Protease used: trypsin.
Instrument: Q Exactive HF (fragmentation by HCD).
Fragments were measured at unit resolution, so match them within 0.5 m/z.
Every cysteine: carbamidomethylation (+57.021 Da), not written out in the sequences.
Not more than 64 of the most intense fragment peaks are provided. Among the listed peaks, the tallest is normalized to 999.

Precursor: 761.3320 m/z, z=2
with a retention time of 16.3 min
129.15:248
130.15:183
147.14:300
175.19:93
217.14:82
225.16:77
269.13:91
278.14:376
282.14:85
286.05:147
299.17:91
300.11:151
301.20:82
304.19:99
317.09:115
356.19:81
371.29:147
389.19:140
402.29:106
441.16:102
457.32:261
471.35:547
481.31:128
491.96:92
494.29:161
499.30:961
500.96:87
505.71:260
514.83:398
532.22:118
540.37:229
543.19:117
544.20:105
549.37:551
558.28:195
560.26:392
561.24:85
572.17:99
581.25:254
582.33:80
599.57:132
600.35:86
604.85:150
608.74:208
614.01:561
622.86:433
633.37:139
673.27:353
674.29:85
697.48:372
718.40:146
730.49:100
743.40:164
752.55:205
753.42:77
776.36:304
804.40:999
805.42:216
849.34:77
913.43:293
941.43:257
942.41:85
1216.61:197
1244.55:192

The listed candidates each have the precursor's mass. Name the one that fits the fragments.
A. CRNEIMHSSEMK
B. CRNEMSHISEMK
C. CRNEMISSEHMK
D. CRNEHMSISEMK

A, CRNEIMHSSEMK. The matched b and y ions number 18 for A, 11 for B, 11 for C and 11 for D.

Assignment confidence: near certain, 99%
Assigned peaks:
- 147.14: y1 +K
- 278.14: y2 +M
- 494.29: y4 +SE
- 581.25: y5 +S
- 718.40: y6 +H
- 849.34: y7 +M
- 317.09: b2 +CR
- 560.26: b4 +NE
- 673.27: b5 +I
- 804.40: b6 +M
- 941.43: b7 +H
- 471.35: b7(2+)
- 514.83: b8(2+) +S
- 558.28: b9(2+) +S
- 1244.55: b10 +E
- 622.86: b10(2+)
- 129.15: y1-H2O
- 389.19: y3-H2O
- 299.17: b2-H2O
- 300.11: b2-NH3
- 543.19: b4-NH3
- 532.22: a4
- 913.43: a7
- 752.55: prec-H2O(2+)
- 561.24: b4+i
- 582.33: y5+i
- 674.29: b5+i
- 805.42: b6+i
- 942.41: b7+i